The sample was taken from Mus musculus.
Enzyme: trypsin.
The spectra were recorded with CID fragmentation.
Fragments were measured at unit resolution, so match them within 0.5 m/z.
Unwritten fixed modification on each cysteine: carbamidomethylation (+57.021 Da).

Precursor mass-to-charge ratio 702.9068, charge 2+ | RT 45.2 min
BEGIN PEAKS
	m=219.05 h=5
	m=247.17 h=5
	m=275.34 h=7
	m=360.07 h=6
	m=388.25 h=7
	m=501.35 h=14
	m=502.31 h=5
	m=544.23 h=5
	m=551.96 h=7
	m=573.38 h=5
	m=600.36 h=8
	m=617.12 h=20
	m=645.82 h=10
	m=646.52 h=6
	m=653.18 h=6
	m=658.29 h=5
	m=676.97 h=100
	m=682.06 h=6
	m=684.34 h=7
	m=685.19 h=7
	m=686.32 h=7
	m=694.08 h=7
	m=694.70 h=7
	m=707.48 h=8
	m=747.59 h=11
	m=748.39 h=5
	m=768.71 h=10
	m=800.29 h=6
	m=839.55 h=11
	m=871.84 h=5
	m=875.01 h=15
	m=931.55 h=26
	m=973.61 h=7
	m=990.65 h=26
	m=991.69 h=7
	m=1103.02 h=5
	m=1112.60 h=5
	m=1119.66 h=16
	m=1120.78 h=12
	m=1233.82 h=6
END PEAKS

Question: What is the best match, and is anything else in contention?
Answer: {"TALENEFVLLKK": "99%"}

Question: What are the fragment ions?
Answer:
- 275.34: y2
- 388.25: y3
- 501.35: y4
- 600.36: y5
- 747.59: y6
- 990.65: y8
- 1119.66: y9
- 617.12: y10(2+)
- 658.29: b6
- 973.61: y8-17
- 1112.60: b10-18
- 694.08: precursor-18(2+)
- 502.31: y4 M+1
- 748.39: y6 M+1
- 991.69: y8 M+1
- 1120.78: y9 M+1

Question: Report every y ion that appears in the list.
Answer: y2, y3, y4, y5, y6, y8, y9 and y10.

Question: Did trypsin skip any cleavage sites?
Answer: 1 missed, following K11.